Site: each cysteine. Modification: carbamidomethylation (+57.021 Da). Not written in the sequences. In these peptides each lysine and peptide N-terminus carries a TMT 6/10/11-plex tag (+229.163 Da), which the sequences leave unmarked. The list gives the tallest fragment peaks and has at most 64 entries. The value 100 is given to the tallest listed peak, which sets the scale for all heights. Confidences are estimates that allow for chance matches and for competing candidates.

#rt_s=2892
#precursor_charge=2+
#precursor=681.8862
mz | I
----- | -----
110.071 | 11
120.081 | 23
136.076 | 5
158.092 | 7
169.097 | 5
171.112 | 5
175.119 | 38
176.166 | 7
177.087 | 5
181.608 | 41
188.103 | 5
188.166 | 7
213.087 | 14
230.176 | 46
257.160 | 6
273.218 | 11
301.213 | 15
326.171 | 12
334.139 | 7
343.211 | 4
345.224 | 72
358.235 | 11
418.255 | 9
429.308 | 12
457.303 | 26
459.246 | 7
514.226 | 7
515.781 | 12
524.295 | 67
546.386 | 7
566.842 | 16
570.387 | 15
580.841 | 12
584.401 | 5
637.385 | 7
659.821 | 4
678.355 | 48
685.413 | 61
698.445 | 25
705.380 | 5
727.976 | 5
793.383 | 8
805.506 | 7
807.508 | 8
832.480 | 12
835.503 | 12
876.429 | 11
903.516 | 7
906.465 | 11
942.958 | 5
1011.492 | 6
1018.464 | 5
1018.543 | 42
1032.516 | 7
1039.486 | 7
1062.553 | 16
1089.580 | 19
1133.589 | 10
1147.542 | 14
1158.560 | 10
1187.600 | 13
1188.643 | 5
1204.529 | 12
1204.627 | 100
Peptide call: AGVIDFADAVR (confidence 99%)
Monoisotopic mass: 1361.7506 Da | Error: +5.3 ppm | Cleavages seen: 10 of 10 | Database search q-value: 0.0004 | Neutral mass: 1361.758 Da | Peptide ends: one end was not made by the enzyme | Order not fixed by the main ion series: none
Fragment ions: 120.081 = imm. F, 158.092 = y1-17, 171.112 = int(AV), 175.119 = y1, 257.160 = y2-17, 301.213 = b1, 334.139 = int(DFA), 345.224 = y3, 358.235 = b2, 429.308 = a3, 457.303 = b3, 570.387 = b4, 678.355 = y6, 685.413 = b5, 793.383 = y7, 832.480 = b6, 903.516 = b7, 906.465 = y8, 1018.543 = b8, 1062.553 = y10, 1089.580 = b9, 1188.643 = b10

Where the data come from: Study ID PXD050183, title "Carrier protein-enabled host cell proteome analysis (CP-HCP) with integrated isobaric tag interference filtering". Source organism: Escherichia coli. The sample: strain: DH5-alpha; material: cell lysate digest; medium: LB broth. Cleavage enzyme: trypsin. Fragmentation by HCD; spectra measured on Orbitrap Fusion.